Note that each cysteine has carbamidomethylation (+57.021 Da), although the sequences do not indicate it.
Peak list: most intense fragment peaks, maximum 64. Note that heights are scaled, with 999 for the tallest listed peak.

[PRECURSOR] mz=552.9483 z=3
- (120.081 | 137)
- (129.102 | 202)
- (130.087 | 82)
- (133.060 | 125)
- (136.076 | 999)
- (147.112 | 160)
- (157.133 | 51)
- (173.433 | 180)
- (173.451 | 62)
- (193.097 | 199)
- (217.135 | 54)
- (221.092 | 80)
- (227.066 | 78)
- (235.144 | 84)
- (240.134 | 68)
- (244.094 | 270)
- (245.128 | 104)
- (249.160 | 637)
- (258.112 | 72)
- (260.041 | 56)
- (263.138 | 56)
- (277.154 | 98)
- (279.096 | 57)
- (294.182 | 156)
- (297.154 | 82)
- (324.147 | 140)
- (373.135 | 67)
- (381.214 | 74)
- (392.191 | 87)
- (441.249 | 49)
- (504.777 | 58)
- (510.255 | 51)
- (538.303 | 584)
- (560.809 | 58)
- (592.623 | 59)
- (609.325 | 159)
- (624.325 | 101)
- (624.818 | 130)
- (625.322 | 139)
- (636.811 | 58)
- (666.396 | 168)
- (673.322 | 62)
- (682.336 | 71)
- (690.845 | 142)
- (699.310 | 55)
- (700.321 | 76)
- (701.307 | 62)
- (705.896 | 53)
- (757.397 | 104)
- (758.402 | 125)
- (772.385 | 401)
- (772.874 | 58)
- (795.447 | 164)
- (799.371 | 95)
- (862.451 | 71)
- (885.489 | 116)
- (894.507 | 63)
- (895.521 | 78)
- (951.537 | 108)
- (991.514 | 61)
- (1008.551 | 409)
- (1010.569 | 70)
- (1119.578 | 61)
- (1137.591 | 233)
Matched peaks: 147.11 y1 +K | 294.18 y2 +F | 441.25 y3 +F | 538.30 y4 +P | 666.40 y5 +K | 795.45 y6 +E | 894.51 y7 +V | 951.54 y8 +G | 1008.55 y9 +G | 504.78 y9^2 | 1137.59 y10 +E | 690.85 y12^2 +DQ | 772.39 y13^2 +Y | 277.15 b2 +LY | 682.34 b12^2 | 129.10 y1-H2O | 130.09 y1-NH3 | 991.51 y9-NH3 | 1119.58 y10-H2O | 624.33 y11-H2O^2 | 624.82 y11-NH3^2 | 673.32 b12-H2O^2 | 249.16 a2 | 217.14 internal PF-CO | 244.09 internal DQ | 245.13 internal PF | 279.10 internal YD | 373.14 internal DQE | 120.08 imm(F) | 136.08 imm(Y) | 625.32 y11-NH3^2 13C
Peptide candidates:
1. LYDQEGGVEKPFFK [very strong]
Mods: none | Error: +2.1 ppm | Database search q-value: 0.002 | From protein: Pericentriolar material 1 protein (Pcm1, Q9R0L6) | Residues: 1209-1222 | Precursor neutral mass: 1655.823 Da

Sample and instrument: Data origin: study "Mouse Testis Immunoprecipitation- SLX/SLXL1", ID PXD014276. The sample under study is from Mus musculus. Experimental condition: material: testis lysate; treatment: SLX/SLXL1 antibody immunoprecipitation. Protease used: trypsin. Fragmented by HCD.